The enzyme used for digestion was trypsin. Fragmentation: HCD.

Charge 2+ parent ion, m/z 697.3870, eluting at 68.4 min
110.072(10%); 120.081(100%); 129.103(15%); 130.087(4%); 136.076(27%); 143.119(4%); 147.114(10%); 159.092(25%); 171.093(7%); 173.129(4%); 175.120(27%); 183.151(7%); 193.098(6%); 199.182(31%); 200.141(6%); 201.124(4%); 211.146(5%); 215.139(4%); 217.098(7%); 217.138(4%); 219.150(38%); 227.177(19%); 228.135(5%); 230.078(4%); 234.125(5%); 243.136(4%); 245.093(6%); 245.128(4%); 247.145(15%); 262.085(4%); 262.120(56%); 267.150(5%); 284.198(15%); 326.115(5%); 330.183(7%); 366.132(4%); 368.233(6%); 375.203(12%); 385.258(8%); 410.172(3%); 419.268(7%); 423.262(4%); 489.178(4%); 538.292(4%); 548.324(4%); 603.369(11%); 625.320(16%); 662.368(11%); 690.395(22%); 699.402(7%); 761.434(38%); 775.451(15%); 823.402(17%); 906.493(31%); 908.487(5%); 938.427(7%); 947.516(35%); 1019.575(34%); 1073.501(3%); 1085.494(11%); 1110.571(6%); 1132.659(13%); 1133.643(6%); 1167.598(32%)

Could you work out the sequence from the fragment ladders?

Precursor at m/z 697.3870 and 2+, hence neutral mass 1392.759 Da.

From the C-terminus, the y series, with water plus one proton (19.018) as its origin:
y1 175.120: +156.102 = R
y3 385.258: +210.138 = a gap that fits L/I + P (order open)
y4 548.324: +163.066 = Y
y5 662.368: +114.044 = N
y6 775.451: +113.083 = L/I
y7 906.493: +131.042 = M
y8 1019.575: +113.082 = L/I
y9 1132.659: +113.084 = L/I
Between the last y ion and the whole peptide (MH+): 261.11 = a gap that fits F + N (order open)

b ladder (N-terminus first), start = proton (1.007):
b2 262.120: +261.113 = a gap that fits F + N (order open)
b3 375.203: +113.083 = L/I

Putting the steps together: <gap 261.113>LLMLNY<gap 210.138>R. This is not a full sequence. L = Leu or Ile.

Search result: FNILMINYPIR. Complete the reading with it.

261.113: FN, 261.111 by calculation
210.138: PI, 210.137 by calculation
The peptide's calculated mass is 1392.759 Da.

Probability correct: 99%
Marked peaks:
120.081: Imm-F
136.076: Imm-Y
175.120: y1
183.151: internal PI-CO
199.182: internal IL-CO
200.141: internal NI-CO
211.146: internal PI
227.177: internal IL
228.135: internal NI
234.125: a2
245.093: b2-NH3
262.120: b2
368.233: y3-NH3
375.203: b3
385.258: y3
548.324: y4
662.368: y5
775.451: y6
906.493: y7
1019.575: y8
1132.659: y9